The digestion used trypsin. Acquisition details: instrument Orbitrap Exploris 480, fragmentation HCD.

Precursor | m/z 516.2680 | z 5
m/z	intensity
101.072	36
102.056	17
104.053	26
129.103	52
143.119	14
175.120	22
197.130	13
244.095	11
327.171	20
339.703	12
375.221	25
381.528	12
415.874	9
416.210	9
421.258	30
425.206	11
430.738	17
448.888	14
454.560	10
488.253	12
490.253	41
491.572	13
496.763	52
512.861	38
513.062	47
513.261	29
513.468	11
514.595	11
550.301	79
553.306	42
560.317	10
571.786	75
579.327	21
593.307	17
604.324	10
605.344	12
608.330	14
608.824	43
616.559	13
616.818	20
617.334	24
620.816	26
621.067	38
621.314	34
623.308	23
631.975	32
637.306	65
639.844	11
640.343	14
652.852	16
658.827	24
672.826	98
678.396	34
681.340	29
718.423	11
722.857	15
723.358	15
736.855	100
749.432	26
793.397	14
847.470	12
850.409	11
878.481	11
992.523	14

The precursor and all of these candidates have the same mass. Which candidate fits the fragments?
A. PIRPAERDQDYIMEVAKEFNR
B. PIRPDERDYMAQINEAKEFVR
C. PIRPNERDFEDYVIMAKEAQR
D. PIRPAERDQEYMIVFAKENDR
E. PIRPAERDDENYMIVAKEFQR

Answer: B
Matches (b and y ions) = 4 for A, 25 for B, 1 for C, 1 for D and 1 for E.

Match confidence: very high, 99%
Peak labels:
- y1, 175.12
- y3, 421.26
- y4, 550.30
- y5, 678.40
- y5²⁺, 339.70
- y6, 749.43
- y6²⁺, 375.22
- y7, 878.48
- y8, 992.52
- y8²⁺, 496.76
- y9²⁺, 553.31
- y10²⁺, 617.33
- y11²⁺, 652.85
- b5, 579.33
- b8²⁺, 490.25
- b8³⁺, 327.17
- b9²⁺, 571.79
- b9³⁺, 381.53
- b10²⁺, 637.31
- b10³⁺, 425.21
- b11²⁺, 672.83
- b11³⁺, 448.89
- b12²⁺, 736.86
- b12³⁺, 491.57
- b13²⁺, 793.40
- y7-H2O²⁺, 430.74
- y8-NH3²⁺, 488.25
- y10-H2O²⁺, 608.33
- y10-NH3²⁺, 608.82
- precursor-NH3⁵⁺, 512.86
- internal NE, 244.10
- Imm-Q, 101.07
- Imm-E, 102.06
- Imm-M, 104.05
- precursor-NH3⁵⁺ isotope, 513.06
- precursor-NH3⁵⁺ 2nd isotope, 513.26